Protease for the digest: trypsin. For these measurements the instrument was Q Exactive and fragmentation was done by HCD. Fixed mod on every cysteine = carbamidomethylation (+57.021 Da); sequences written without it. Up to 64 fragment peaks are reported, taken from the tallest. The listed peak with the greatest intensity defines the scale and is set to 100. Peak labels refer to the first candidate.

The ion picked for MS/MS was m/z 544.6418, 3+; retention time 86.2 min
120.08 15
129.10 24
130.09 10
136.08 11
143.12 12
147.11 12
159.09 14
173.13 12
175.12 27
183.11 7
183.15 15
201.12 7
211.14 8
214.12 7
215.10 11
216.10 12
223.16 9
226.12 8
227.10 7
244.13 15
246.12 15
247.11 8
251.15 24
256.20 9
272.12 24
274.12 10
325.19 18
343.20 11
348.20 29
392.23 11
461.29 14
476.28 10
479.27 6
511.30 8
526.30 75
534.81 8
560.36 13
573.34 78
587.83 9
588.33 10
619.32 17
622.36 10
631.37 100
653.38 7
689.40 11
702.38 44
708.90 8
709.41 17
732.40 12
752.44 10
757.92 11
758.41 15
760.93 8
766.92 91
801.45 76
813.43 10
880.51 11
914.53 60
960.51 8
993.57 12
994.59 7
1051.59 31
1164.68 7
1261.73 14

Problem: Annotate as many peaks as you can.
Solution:
175.12: y1
183.15: PL-CO internal
211.14: PL internal
215.10: b2
223.16: LH-CO internal
227.10: EP internal
244.13: a3
251.15: LH internal
272.12: b3
348.20: PLH internal
461.29: PLHL internal
476.28: y4
526.30: y9++
560.36: PLHLV internal
573.34: y5
622.36: y11-H2O++
631.37: y11++
689.40: PLHLVE internal
702.38: y6
709.41: y13++
757.92: y14-H2O++
758.41: y14-NH3++
766.92: y14++
801.45: y7
914.53: y8
1051.59: y9
1164.68: y10
1261.73: y11

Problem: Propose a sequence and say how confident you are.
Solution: VN(deam)GVPLHLVEPSTLR
Confidence in the match: firm, 99%

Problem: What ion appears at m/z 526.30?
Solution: What appears at m/z 526.30 is y9++, namely the last 9 residues (HLVEPSTLR), charge 2+.

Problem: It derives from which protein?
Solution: Small ribosomal subunit protein uS9 (NEMVEDRAFT_v1g245162, A7SGN4), residues 29 to 43.